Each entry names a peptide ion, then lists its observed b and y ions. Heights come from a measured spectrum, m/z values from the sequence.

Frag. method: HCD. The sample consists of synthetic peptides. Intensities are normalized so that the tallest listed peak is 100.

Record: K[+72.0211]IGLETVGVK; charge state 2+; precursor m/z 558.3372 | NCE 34
```text
<147.113, 8> = y1
<246.181, 2> = y2
<303.203, 15> = y3
<314.207, 8> = b2
<371.229, 6> = b3
<402.271, 7> = y4
<484.313, 1> = b4
<503.319, 9> = y5
<613.356, 1> = b5
<632.361, 9> = y6
<714.403, 1> = b6
<745.445, 4> = y7
<802.467, 100> = y8
<915.551, 17> = y9
```

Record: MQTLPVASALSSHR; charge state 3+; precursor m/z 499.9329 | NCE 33
```text
<175.119, 85> = y1
<260.106, 34> = b2
<300.167, 9> = y5++
<312.178, 8> = y2
<335.685, 8> = y6++
<361.154, 20> = b3
<379.201, 5> = y7++
<399.210, 18> = y3
<414.720, 15> = y8++
<464.254, 4> = y9++
<474.238, 16> = b4
<486.242, 89> = y4
<512.780, 77> = y10++
<569.322, 5> = y11++
<571.291, 9> = b5
<599.326, 62> = y5
<670.359, 45> = b6
<670.363, 45> = y6
<741.396, 5> = b7
<757.395, 71> = y7
<828.428, 100> = b8
<828.432, 100> = y8
<927.501, 17> = y9
<1024.553, 58> = y10
```

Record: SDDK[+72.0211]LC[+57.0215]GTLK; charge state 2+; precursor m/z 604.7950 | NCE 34
```text
<147.113, 100> = y1
<203.066, 21> = b2
<260.197, 37> = y2
<316.150, 19> = b5++
<318.093, 10> = b3
<361.245, 12> = y3
<418.266, 21> = y4
```

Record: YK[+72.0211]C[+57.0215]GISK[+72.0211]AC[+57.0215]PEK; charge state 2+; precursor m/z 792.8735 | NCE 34
```text
<147.113, 67> = y1
<364.187, 100> = b2
<373.208, 75> = y3
<1052.508, 50> = b8
```

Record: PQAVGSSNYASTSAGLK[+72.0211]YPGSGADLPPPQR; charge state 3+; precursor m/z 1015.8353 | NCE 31
```text
<175.119, 18> = y1
<200.619, 1> = y3++
<226.119, 13> = b2
<249.145, 1> = y4++
<297.156, 5> = b3
<297.672, 14> = y5++
<396.224, 9> = b4
<400.230, 8> = y3
<447.246, 2> = y8++
<453.246, 11> = b5
<540.278, 5> = b6
<594.336, 100> = y5
<596.309, 39> = y12++
<627.310, 6> = b7
<677.841, 13> = y13++
<707.420, 15> = y6
<741.353, 12> = b8
<822.447, 3> = y7
<893.484, 9> = y8
<904.416, 13> = b9
<950.505, 15> = y9
<975.453, 11> = b10
<976.473, 6> = b19++
<992.510, 8> = y19++
<1062.485, 3> = b11
<1071.545, 2> = y21++
<1094.559, 5> = y11
<1191.612, 91> = y12
<1226.585, 5> = b25++
<1250.565, 5> = b13
<1321.602, 3> = b14
<1354.675, 14> = y13
<1410.694, 2> = y28++
<1474.723, 55> = y29++
<1554.791, 5> = y14
<1854.887, 2> = b18
```

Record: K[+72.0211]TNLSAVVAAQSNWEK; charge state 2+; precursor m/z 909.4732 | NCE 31
```text
<147.113, 14> = y1
<276.155, 8> = y2
<302.171, 56> = b2
<416.214, 100> = b3
<462.235, 12> = y3
<467.225, 3> = y8++
<478.774, 2> = b9++
<529.298, 49> = b4
<566.293, 1> = y10++
<576.278, 10> = y4
<616.330, 18> = b5
<663.310, 31> = y5
<687.367, 12> = b6
<758.891, 1> = y14++
<786.436, 10> = b7
<791.368, 21> = y6
<836.420, 1> = b15++
<862.405, 38> = y7
<885.504, 4> = b8
<933.442, 62> = y8
<956.541, 3> = b9
<1032.511, 61> = y9
<1131.579, 38> = y10
<1155.637, 1> = b11
<1202.616, 28> = y11
<1289.648, 63> = y12
<1402.733, 9> = y13
<1516.775, 13> = y14
<1617.823, 3> = y15
```

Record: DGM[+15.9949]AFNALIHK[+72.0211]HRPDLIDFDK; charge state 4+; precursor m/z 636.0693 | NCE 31
```text
<147.113, 100> = y1
<173.056, 34> = b2
<262.140, 42> = y2
<319.163, 1> = y5++
<320.091, 53> = b3
<391.128, 18> = b4
<409.208, 60> = y3
<485.925, 2> = y11+++
<524.235, 18> = y4
<531.611, 18> = y12+++
<543.755, 4> = b10++
<559.796, 4> = y9++
<569.306, 20> = y13+++
<607.000, 7> = y14+++
<628.325, 24> = y10++
<630.679, 28> = y15+++
<635.653, 1> = b16+++
<652.240, 1> = b6
<668.694, 21> = y16+++
<717.716, 57> = y17+++
<728.383, 15> = y11++
<741.395, 85> = y18+++
<750.403, 11> = y6
<790.407, 20> = y19+++
<796.913, 62> = y12++
<809.414, 7> = y20+++
<836.361, 1> = b8
<853.455, 43> = y13++
<896.433, 3> = b15++
<909.997, 13> = y14++
<945.515, 22> = y15++
<949.445, 1> = b9
<962.483, 4> = y8
<1002.537, 32> = y16++
<1009.517, 3> = b17++
<1076.071, 2> = y17++
<1111.589, 1> = y18++
<1118.584, 2> = y9
<1255.643, 2> = y10
<1286.620, 2> = b11
```

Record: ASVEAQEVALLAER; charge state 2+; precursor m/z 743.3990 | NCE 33
```text
<159.076, 16> = b2
<175.119, 84> = y1
<258.145, 19> = b3
<304.162, 14> = y2
<375.199, 26> = y3
<387.187, 26> = b4
<488.283, 27> = y4
<601.367, 30> = y5
<672.404, 68> = y6
<715.326, 6> = b7
<771.472, 68> = y7
<900.515, 90> = y8
<1028.573, 90> = y9
<1099.611, 100> = y10
<1228.653, 58> = y11
```

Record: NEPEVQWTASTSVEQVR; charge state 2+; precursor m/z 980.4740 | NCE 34
```text
<175.119, 100> = y1
<244.093, 49> = b2
<341.146, 12> = b3
<470.188, 13> = b4
<531.289, 13> = y4
<905.469, 33> = y8
<976.506, 48> = y9
<1077.553, 94> = y10
<1263.633, 91> = y11
<1391.691, 51> = y12
<1490.760, 28> = y13
```

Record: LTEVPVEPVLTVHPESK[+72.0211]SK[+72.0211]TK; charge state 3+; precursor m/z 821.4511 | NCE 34
```text
<147.113, 17> = y1
<215.139, 39> = b2
<248.160, 8> = y2
<344.182, 61> = b3
<443.250, 12> = b4
<448.277, 8> = y3
<535.309, 7> = y4
<593.309, 8> = y9++
<639.371, 4> = b6
<693.367, 6> = y11++
<749.909, 12> = y12++
<799.443, 7> = y13++
<847.970, 62> = y14++
<912.491, 23> = y15++
<962.025, 7> = y16++
<1010.552, 61> = y17++
<1048.552, 100> = y8
<1185.611, 48> = y9
<1284.679, 19> = y10
<1385.727, 37> = y11
<1498.811, 14> = y12
<1694.932, 26> = y14
```